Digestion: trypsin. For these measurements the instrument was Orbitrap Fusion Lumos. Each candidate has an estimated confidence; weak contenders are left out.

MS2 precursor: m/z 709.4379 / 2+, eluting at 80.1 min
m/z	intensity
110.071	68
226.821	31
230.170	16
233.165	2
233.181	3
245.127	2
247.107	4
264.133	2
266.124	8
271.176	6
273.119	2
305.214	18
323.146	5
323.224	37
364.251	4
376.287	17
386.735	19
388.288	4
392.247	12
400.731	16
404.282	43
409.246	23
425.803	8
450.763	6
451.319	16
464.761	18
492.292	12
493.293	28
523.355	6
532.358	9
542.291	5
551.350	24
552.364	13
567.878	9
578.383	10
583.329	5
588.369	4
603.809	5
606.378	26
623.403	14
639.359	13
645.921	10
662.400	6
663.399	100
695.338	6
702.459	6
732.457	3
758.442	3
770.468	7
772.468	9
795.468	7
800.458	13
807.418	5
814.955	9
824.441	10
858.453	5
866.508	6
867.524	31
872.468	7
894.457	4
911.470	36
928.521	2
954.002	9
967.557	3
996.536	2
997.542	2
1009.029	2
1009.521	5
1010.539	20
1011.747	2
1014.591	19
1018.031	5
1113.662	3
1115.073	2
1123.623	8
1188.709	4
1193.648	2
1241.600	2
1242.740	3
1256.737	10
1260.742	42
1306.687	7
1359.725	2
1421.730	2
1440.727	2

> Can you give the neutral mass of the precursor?
First m/z − 1.00728, then × 2: 1416.861 Da.

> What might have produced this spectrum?
[TMTpro]-VFPFATK[TMTpro]
Conf.: 0.99

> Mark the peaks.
{"305.214": "intact tag", "376.287": "a1", "404.282": "b1", "451.319": "y1", "523.355": "a2", "551.350": "b2", "552.364": "y2", "606.378": "y3-NH3", "623.403": "y3", "770.468": "y4", "795.468": "b4", "866.508": "b5", "867.524": "y5", "967.557": "b6", "1014.591": "y6"}

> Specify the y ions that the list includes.
y1, y2, y3, y4, y5 and y6.

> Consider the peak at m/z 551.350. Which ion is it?
What appears at m/z 551.350 is b2, namely the first 2 residues (VF), charge 1+.